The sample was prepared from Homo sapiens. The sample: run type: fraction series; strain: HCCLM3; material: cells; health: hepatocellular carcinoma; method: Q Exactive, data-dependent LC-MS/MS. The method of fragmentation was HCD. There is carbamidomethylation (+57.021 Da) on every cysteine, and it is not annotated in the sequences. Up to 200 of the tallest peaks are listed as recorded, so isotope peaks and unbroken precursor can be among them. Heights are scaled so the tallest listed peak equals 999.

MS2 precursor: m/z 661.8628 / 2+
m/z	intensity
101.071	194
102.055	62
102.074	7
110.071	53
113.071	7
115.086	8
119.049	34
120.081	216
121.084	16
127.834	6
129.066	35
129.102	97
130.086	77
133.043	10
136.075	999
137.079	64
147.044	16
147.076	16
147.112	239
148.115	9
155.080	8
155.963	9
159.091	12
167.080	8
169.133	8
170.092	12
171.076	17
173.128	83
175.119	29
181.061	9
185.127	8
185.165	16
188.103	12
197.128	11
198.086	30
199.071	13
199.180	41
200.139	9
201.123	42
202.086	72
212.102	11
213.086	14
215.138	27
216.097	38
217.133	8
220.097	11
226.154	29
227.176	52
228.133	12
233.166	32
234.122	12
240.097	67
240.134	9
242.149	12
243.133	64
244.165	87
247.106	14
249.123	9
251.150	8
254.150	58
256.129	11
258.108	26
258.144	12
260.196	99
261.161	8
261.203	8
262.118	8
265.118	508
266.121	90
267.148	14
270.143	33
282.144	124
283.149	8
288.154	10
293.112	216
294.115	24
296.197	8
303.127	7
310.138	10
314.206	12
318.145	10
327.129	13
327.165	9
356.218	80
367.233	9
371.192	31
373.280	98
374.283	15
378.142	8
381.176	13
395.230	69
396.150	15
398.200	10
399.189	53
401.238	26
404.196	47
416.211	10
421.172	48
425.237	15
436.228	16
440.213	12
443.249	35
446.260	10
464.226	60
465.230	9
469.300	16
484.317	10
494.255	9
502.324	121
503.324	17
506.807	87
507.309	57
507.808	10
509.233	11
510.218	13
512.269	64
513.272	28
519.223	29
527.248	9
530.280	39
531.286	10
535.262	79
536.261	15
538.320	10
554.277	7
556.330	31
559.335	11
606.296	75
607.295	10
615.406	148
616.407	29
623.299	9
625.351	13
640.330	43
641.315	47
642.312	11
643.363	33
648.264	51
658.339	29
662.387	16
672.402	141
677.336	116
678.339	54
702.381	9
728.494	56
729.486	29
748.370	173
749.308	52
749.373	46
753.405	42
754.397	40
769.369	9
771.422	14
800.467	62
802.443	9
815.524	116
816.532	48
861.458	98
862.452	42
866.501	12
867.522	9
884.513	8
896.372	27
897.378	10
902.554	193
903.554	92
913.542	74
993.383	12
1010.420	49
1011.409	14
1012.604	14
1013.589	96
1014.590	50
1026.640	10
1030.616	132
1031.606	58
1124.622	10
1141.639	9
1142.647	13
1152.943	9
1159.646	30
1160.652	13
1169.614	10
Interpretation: YEQSSLLELIK (confidence 99%)
Molecular formula: C60H99N13O20
Calculated mass: 1321.7129 Da
Mass error: -1.4 ppm
Intensity explained: 58%
Bond coverage: 10 of 10
Protein match: WASH complex subunit 4 (WASHC4, Q2M389)
Protein's organism: Homo sapiens
Observed mass: 1321.711 Da
Order not shown by the fragments: none
Labelled peaks:
147.112 → y1
260.196 → y2
373.280 → y3
502.324 → y4
615.406 → y5
728.494 → y6
815.524 → y7
902.554 → y8
1030.616 → y9
1159.646 → y10
293.112 → b2
421.172 → b3
129.102 → y1-H2O
130.086 → y1-NH3
484.317 → y4-H2O
1012.604 → y9-H2O
1013.589 → y9-NH3
506.807 → y9-H2O(2+)
1141.639 → y10-H2O
265.118 → a2
173.128 → SL-CO internal
188.103 → QS-CO internal
198.086 → QS-H2O internal
199.180 → LL-CO internal
201.123 → SL internal
215.138 → LE-CO internal
216.097 → QS internal
227.176 → LL internal
240.097 → EQ-H2O internal
243.133 → LE internal
258.108 → EQ internal
270.143 → SSL-H2O internal
288.154 → SSL internal
296.197 → SLL-H2O internal
303.127 → QSS internal
314.206 → SLL internal
356.218 → LLE internal
401.238 → SSLL internal
416.211 → QSSL internal
443.249 → SLLE internal
469.300 → LLEL internal
101.071 → imm. Q
102.055 → imm. E
136.075 → imm. Y
102.074 → imm. Q iso1
137.079 → imm. Y iso1
148.115 → y1 iso1
266.121 → a2 iso1
294.115 → b2 iso1
374.283 → y3 iso1
503.324 → y4 iso1
507.309 → y9-H2O(2+) iso1
507.808 → y9-H2O(2+) iso2
616.407 → y5 iso1
816.532 → y7 iso1
903.554 → y8 iso1
1014.590 → y9-NH3 iso1
1160.652 → y10 iso1